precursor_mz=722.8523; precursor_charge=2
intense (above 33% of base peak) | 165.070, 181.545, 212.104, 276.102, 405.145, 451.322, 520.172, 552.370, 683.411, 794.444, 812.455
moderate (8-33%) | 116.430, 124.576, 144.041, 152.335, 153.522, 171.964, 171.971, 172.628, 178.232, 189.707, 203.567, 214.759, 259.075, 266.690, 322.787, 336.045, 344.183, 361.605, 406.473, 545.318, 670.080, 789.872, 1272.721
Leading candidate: M[Oxidation]QEDIEMTK[TMTpro] 99%
Elemental formula: C53[13C]7H102N12[15N]2O22S2
Calculated mass: 1443.6910 Da
Error: -0.7 ppm
Bond coverage: 7 of 8
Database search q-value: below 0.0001
Labelled peaks:
  552.37 y2
  683.41 y3
  451.32 y1
  276.10 b2
  405.15 b3
  812.46 y4
  520.17 b4
  212.10 b2-CH4SO
  794.44 y4-H2O
  259.08 b2-NH3

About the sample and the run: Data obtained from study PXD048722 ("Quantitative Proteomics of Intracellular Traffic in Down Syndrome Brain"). The sample comes from Mus musculus. The study asks whether chronic fluoxetine treatment in young adulthood changes the synaptic proteome of the cerebral cortex in the Ts65Dn Down syndrome mouse model compared with euploid littermates. Male trisomic and euploid mice received fluoxetine or water from 28 to 88 days of age (4 per group), and synaptic fractions were compared by multiplexed quantitative proteomics. Experimental condition: strain: Ts65Dn x B6C3F1 offspring; material: cerebral cortex synaptic fraction; extract: Triton-insoluble synaptic fraction. Digest: trypsin. Acquisition instrument: Orbitrap Fusion.